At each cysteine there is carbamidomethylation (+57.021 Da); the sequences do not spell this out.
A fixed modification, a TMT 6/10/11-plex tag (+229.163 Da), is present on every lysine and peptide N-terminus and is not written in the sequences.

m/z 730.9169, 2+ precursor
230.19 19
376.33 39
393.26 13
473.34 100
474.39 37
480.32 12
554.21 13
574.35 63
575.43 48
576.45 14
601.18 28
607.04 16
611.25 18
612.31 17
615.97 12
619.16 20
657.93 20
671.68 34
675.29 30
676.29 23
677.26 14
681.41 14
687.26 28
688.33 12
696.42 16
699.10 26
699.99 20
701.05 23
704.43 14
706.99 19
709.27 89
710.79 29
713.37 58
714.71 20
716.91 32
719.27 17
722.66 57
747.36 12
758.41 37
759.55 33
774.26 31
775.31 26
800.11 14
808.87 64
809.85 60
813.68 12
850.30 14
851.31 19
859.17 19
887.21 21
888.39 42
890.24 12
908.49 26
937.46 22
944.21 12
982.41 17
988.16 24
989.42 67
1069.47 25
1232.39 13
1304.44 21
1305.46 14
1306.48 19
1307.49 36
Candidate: YSMYLTPK - 0.99
Modified residues: only the fixed ones
Elemental formula: C63[13C]8H111N11[15N]2O17S
Monoisotopic mass: 1459.8151 Da
Precursor mass error: +2.9 ppm
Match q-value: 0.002
Protein: Tripartite motif-containing protein 29 (TRIM29, Q14134)
Location: 471-478
Taxon: Homo sapiens
Neutral mass: 1459.819 Da
Marked peaks:
473.34: y2
574.35: y3
376.33: y1
474.39: y2 isotope
774.26: b4
687.26: y4
611.25: b3
850.30: y5
393.26: b1
688.33: y4 isotope
480.32: b2

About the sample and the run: The sample originates from Homo sapiens. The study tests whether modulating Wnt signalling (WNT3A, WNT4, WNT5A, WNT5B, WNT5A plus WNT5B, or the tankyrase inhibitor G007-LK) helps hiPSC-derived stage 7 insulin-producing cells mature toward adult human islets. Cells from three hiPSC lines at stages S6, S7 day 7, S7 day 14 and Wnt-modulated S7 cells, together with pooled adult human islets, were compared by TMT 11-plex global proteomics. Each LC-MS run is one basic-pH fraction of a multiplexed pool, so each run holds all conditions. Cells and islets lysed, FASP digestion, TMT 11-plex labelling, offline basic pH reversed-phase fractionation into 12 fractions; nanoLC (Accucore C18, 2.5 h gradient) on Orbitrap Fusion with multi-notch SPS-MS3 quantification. Sample details: run type: fraction series; material: hiPSC-derived pancreatic endocrine cells and adult pancreatic islets (mixed in TMT pool); extract: basic pH reversed-phase peptide fraction. The proteins had been digested by trypsin. Measured on Orbitrap Fusion (CID). Fragment tolerance: 0.5 m/z.